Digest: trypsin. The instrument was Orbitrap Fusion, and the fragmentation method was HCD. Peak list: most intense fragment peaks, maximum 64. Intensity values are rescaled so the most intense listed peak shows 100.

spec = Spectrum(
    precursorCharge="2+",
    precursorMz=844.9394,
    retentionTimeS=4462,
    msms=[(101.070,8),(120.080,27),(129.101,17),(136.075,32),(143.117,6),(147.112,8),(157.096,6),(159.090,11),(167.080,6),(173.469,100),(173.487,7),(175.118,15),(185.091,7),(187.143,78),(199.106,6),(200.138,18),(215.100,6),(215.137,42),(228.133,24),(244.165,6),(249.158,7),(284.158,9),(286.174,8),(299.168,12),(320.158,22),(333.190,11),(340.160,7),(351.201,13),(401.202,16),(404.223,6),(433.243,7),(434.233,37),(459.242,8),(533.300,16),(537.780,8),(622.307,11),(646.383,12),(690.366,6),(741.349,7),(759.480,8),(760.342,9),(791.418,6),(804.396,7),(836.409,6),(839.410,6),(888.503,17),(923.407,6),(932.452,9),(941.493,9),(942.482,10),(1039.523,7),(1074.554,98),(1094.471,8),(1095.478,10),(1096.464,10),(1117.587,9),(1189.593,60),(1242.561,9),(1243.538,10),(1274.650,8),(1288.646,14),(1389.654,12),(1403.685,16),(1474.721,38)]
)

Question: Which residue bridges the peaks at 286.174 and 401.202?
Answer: Delta = 115.028; match: aspartate (D) (residue mass 115.027).

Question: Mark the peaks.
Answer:
* 175.118 = y1
* 434.233 = y4
* 533.300 = y5
* 646.383 = y6
* 888.503 = y8
* 1189.593 = y11
* 1288.646 = y12
* 1403.685 = y13
* 1474.721 = y14
* 215.137 = b2
* 286.174 = b3
* 401.202 = b4
* 187.143 = a2
* 836.409 = precursor-NH3²⁺

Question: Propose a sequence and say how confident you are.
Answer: TIADVDGEELLVGTTR
Certainty: very strong
Other contenders: none in contention

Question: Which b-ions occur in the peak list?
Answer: b2, b3 and b4.